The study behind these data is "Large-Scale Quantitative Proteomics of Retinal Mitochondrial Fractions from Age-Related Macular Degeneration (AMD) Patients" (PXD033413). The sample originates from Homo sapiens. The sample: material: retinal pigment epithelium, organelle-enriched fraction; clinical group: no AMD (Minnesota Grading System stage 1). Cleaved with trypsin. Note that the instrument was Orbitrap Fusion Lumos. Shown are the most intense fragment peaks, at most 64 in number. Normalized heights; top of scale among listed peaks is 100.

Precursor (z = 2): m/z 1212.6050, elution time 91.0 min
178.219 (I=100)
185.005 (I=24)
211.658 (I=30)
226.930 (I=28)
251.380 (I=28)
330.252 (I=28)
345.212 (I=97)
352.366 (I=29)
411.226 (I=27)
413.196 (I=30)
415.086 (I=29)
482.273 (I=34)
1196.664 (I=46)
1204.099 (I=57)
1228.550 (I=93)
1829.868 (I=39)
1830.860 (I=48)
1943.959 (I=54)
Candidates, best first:
* ETSIFSYREDPIVYEIHPTK (60%)
Measured neutral mass: 2423.195 Da
Assignments: y3 (345.212); b4-H2O (413.196); y4 (482.273); y10 (1196.664); prec-NH3++ (1204.099); b10 (1228.550); b15 (1829.868); b15 isotope (1830.860)